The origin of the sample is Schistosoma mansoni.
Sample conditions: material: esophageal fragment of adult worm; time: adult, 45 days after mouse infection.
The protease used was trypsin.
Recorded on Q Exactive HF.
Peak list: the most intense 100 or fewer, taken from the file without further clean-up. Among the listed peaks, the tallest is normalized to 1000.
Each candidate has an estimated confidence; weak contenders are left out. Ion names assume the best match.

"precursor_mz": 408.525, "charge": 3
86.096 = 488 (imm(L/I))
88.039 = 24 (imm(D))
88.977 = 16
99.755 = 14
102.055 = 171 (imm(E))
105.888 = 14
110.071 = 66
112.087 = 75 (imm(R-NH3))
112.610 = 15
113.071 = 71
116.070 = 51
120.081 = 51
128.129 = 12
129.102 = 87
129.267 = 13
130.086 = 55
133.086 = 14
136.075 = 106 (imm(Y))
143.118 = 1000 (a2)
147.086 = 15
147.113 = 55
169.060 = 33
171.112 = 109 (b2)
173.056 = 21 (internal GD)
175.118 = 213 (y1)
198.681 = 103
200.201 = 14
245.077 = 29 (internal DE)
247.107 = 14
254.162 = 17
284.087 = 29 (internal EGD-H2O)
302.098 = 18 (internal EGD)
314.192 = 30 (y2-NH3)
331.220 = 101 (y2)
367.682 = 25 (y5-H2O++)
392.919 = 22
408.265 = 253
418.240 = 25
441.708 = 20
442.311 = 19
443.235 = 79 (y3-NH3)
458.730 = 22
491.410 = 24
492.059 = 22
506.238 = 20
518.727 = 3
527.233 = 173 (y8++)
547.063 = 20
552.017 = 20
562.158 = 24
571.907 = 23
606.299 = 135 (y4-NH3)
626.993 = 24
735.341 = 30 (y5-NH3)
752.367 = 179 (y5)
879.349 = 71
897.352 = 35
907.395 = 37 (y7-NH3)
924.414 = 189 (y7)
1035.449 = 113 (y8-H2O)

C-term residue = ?
It is arginine (R).

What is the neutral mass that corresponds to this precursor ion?
1222.553 Da. Working: subtract the proton mass 1.00728 from the m/z, then multiply by 3.

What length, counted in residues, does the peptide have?
The peptide is 10 residues long.

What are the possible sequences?
GIEGDEYERR
Reliability: 99%
Other candidates: none

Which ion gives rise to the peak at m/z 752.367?
You are looking at y5 at m/z 752.367, which corresponds to the last 5 residues (EYERR), charge 1+.

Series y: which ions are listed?
y1, y2, y5, y7 and y8.

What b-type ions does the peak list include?
b2.